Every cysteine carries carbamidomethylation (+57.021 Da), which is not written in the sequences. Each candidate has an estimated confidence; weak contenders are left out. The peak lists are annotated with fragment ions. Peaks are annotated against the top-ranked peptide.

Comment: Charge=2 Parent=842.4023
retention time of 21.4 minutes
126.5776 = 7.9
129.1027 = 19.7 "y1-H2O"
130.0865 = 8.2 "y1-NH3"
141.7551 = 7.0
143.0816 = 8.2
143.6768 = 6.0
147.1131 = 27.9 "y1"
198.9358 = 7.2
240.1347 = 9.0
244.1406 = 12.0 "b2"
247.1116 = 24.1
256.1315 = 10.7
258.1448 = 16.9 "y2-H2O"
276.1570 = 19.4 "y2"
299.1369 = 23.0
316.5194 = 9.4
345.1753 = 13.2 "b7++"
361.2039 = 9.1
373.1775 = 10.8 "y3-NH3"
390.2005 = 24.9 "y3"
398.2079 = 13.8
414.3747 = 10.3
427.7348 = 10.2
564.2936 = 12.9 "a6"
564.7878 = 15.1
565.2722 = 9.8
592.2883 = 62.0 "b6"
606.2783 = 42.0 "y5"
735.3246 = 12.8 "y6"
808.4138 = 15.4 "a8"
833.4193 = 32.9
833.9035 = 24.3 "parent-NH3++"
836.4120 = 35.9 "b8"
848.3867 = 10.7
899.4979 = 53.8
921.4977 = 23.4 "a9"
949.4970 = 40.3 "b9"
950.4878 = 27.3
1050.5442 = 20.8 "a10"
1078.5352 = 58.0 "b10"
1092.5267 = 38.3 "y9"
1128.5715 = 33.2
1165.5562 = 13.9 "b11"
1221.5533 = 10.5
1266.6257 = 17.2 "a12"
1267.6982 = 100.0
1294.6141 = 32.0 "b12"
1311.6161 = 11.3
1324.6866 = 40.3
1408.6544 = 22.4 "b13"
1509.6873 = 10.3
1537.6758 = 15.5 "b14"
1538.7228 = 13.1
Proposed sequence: SRGSGFPFLESENEK
Assignment confidence: very high
Chemical formula: C73H110N20O26
Error: +0.0 ppm
Explained intensity: 55%
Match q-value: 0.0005
Taxon: Homo sapiens
Order taken from the database: S1-R2, G3-F6

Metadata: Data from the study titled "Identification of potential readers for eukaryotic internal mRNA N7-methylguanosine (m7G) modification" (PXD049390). Species sampled: Homo sapiens. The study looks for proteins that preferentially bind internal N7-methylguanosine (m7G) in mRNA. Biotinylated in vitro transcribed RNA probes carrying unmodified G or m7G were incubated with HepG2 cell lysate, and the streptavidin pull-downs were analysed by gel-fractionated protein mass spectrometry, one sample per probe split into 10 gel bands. Recorded for this sample: strain: HepG2; material: cell lysate; extract: biotinylated RNA probe streptavidin pull-down; fraction: gel band 06. Digestion protease: trypsin. Source instrument: Orbitrap Fusion Lumos.